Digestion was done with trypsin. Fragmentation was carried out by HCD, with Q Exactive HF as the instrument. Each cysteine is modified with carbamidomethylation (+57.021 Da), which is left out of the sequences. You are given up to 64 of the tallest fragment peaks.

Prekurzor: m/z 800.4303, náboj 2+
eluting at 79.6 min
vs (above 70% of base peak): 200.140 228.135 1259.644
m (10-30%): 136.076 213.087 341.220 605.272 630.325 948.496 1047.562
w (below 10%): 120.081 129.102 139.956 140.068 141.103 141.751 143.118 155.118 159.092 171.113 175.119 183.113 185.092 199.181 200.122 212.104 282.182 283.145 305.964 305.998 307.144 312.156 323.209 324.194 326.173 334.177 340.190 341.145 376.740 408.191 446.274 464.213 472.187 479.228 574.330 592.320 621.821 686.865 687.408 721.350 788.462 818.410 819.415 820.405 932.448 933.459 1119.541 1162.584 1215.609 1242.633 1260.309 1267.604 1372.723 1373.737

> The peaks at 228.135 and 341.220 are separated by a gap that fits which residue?
A gap of 113.085 fits leucine or isoleucine (L/I), residue mass 113.084.

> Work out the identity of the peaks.
175.119 -> y1, 185.092 -> int PD-CO, 200.140 -> a2, 213.087 -> int PD, 228.135 -> b2, 312.156 -> int PDV, 323.209 -> b3-H2O, 324.194 -> b3-NH3, 326.173 -> int IPD, 341.220 -> b3, 446.274 -> y4, 472.187 -> int PDVC, 574.330 -> y5, 621.821 -> y11-NH3++, 630.325 -> y11++, 686.865 -> y12++, 687.408 -> y6, 788.462 -> y7, 948.496 -> y8, 1047.562 -> y9, 1162.584 -> y10, 1242.633 -> y11-NH3, 1259.644 -> y11, 1372.723 -> y12, 1373.737 -> y12 isotope

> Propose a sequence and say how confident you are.
NIIPDVCTLQGTIR 99%
Another precursor seems to contribute: AVYFWNPEIATCK, charge 2, m/z 799.89; its peaks: 171.113 -> b2, 307.144 -> y2, 334.177 -> b3, 408.191 -> y3, 479.228 -> y4, 721.350 -> y6, 818.410 -> y7, 932.448 -> y8